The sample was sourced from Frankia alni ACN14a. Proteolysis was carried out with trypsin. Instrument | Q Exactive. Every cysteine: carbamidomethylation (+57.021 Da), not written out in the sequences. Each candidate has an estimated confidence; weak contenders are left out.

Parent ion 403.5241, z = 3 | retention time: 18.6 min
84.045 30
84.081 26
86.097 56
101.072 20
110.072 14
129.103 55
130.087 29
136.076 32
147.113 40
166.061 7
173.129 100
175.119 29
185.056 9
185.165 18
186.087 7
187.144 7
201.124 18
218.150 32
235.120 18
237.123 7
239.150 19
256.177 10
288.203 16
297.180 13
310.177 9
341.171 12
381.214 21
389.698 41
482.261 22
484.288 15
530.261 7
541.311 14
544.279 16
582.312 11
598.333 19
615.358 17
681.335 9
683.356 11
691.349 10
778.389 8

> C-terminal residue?
Lysine [K].

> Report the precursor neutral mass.
1207.550 Da, which is the difference m/z − 1.00728 multiplied by 3.

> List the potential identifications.
TVDDPHYAYK (confidence 99%)

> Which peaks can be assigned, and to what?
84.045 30 unassigned
84.081 26 immonium K-NH3
86.097 56 unassigned
101.072 20 unassigned
110.072 14 immonium H
129.103 55 y1-H2O
130.087 29 y1-NH3
136.076 32 immonium Y
147.113 40 y1
166.061 7 unassigned
173.129 100 a2
175.119 29 unassigned
185.056 9 unassigned
185.165 18 unassigned
186.087 7 unassigned
187.144 7 unassigned
201.124 18 b2
218.150 32 unassigned
235.120 18 int PH
237.123 7 unassigned
239.150 19 unassigned
256.177 10 unassigned
288.203 16 unassigned
297.180 13 unassigned
310.177 9 y2
341.171 12 y5(2+)
381.214 21 y3
389.698 41 y6(2+)
482.261 22 unassigned
484.288 15 unassigned
530.261 7 unassigned
541.311 14 unassigned
544.279 16 y4
582.312 11 unassigned
598.333 19 unassigned
615.358 17 unassigned
681.335 9 y5
683.356 11 unassigned
691.349 10 unassigned
778.389 8 y6
Likely interfering peptide: VRLDGGQTYAK, 3+, precursor 403.22. Ions: y2 218.150, b2 256.177, y4 482.261, b4 484.288, b5 541.311, b6 598.333